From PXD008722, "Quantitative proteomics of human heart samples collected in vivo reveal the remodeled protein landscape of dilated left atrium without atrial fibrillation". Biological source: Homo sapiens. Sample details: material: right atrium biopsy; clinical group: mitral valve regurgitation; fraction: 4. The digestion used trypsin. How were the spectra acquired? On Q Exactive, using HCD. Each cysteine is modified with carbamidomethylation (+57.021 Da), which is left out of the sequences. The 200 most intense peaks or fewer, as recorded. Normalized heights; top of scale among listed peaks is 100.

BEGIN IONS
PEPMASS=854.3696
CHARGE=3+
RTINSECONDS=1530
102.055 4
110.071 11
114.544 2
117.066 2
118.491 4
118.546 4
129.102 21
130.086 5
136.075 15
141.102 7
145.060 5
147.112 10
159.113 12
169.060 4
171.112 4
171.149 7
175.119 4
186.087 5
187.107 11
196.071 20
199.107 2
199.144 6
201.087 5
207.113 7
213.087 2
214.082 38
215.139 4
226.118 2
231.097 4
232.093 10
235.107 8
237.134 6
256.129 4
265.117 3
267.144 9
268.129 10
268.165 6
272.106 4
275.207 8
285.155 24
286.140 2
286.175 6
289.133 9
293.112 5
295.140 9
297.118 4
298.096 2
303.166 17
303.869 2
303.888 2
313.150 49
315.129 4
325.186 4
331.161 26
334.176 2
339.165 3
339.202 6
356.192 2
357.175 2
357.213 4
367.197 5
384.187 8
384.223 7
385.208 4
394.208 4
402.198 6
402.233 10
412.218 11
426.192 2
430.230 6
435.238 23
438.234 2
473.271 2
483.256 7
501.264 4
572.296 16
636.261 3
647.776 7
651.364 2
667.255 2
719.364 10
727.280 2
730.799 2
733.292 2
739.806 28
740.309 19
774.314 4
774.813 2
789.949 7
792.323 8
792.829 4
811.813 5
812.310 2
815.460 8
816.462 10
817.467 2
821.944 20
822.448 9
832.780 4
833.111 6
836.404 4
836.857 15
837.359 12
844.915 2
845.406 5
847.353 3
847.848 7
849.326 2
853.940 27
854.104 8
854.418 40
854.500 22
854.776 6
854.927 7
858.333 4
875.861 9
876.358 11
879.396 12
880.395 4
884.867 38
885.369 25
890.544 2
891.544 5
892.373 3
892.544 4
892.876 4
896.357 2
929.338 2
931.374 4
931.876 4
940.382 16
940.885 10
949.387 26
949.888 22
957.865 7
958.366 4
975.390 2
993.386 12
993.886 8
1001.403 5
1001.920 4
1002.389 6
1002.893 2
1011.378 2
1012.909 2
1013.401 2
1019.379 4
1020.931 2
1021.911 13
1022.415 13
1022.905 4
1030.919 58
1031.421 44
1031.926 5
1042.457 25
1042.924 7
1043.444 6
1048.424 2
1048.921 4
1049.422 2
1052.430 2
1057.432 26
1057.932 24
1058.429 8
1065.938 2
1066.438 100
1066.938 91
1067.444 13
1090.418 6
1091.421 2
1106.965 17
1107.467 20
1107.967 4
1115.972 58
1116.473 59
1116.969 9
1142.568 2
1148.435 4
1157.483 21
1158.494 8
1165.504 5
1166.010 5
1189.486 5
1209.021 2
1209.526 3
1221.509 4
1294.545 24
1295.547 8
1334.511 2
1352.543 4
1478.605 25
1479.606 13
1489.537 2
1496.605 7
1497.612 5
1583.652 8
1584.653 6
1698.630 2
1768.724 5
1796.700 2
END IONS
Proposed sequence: GSSVVAYEGQSW(ox)HDYCFHCKK [90%]
Molecular formula: C112H157N31O35S2; Precursor mass error: -1.2 ppm; Bond coverage: 18 of 20; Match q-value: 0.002; Precursor neutral mass: 2560.087 Da; Residues the ladder does not order: G1-S2, G9-Q10
What each peak is:
102.06,Imm-E
110.07,Imm-H
117.07,a2
129.10,y1-H2O
130.09,y1-NH3
136.08,Imm-Y
145.06,b2
147.11,y1
159.11,int. SV-CO
171.11,int. VA
171.15,int. VV-CO
186.09,int. GQ
187.11,int. SV
199.14,int. VV
207.11,int. AY-CO
214.08,b3-H2O
232.09,b3
235.11,int. AY
265.12,int. YE-CO
268.17,int. SVV-H2O
275.21,y2
286.18,int. SVV
289.13,int. CK
293.11,int. YE
297.12,int. EGQ-H2O
298.10,int. HC
303.17,a4
313.15,b4-H2O
315.13,int. EGQ
331.16,b4
334.18,int. VAY
357.21,int. SVVA
402.23,a5
412.22,b5-H2O
426.19,int. HCK
430.23,b5
435.24,y3
473.27,a6
483.26,b6-H2O
501.26,b6
572.30,y4
647.78,y9++
719.36,y5
739.81,y10-H2O++
740.31,y10-H2O++ iso1
792.32,y11++
792.83,y11++ iso1
847.35,y12-H2O++
847.85,y12-NH3++
875.86,y13-H2O++
876.36,y13-H2O++ iso1
879.40,y6
880.40,y6 iso1
884.87,y13++
885.37,y13++ iso1
940.38,y14-H2O++
940.89,y14-H2O++ iso1
949.39,y14++
949.89,y14++ iso1
1021.91,y15-H2O++
1022.42,y15-H2O++ iso1
1030.92,y15++
1031.42,y15++ iso1
1031.93,y15++ iso2
1042.46,y7
1057.43,y16-H2O++
1057.93,y16-H2O++ iso1
1058.43,y16-H2O++ iso2
1066.44,y16++
1066.94,y16++ iso1
1067.44,y16++ iso2
1106.97,y17-H2O++
1107.47,y17-H2O++ iso1
1107.97,y17-H2O++ iso2
1115.97,y17++
1116.47,y17++ iso1
1116.97,y17++ iso2
1157.48,y8
1158.49,y8 iso1
1165.50,y18++
1166.01,y18++ iso1
1209.02,y19++
1209.53,y19++ iso1
1294.55,y9
1295.55,y9 iso1
1478.61,y10-H2O
1479.61,y10-H2O iso1
1496.61,y10
1497.61,y10 iso1
1583.65,y11
1584.65,y11 iso1
1768.72,y13